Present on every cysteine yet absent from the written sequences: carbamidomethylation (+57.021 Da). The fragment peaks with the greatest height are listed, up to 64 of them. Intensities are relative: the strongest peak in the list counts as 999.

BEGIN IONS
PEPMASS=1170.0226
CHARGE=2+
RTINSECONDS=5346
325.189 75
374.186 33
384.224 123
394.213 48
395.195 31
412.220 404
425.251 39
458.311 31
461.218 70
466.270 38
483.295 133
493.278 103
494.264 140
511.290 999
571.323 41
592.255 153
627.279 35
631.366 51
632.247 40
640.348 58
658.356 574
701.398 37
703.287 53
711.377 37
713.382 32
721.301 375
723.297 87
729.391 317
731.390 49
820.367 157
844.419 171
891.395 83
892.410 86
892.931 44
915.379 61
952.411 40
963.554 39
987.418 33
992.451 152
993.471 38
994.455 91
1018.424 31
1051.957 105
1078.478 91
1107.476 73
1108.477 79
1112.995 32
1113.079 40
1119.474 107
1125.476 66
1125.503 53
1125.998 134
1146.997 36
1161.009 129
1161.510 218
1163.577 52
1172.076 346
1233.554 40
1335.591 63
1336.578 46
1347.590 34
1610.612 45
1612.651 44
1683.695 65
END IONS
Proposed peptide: SPNIVFADCDLDTAVEMSHFA, probability 0.99
Monoisotopic mass: 2338.0246 Da | Share of listed intensity explained: 76% | Bonds covered: 17 of 20 | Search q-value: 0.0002 | Neutral mass: 2338.031 Da | Termini: one end was not made by the enzyme
Ion assignments: int PNI 325.189, y3 374.186, a4 384.224, b4-H2O 394.213, b4-NH3 395.195, b4 412.220, y4 461.218, a5 483.295, b5-H2O 493.278, b5-NH3 494.264, b5 511.290, int PNIVF 571.323, y5 592.255, b6-H2O 640.348, b6 658.356, a7 701.398, y6-H2O 703.287, b7-H2O 711.377, y6 721.301, b7 729.391, y7 820.367, b8 844.419, y8 891.395, b9-NH3 987.418, y9 992.451, b19 2+ 1051.957, y10 1107.476, y10 isotope 1108.477, b10 1119.474, b20 2+ 1125.503, b20 2+ isotope 1125.998, p-H2O 2+ 1161.009, p-NH3 2+ 1161.510, y12 1335.591, b12 1347.590

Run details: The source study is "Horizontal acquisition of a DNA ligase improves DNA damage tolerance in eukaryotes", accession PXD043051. The biological source of the sample is Adineta vaga. Sample details: material: whole animal soluble protein extract. Cleaved with trypsin. Instrument for these spectra: timsTOF Pro.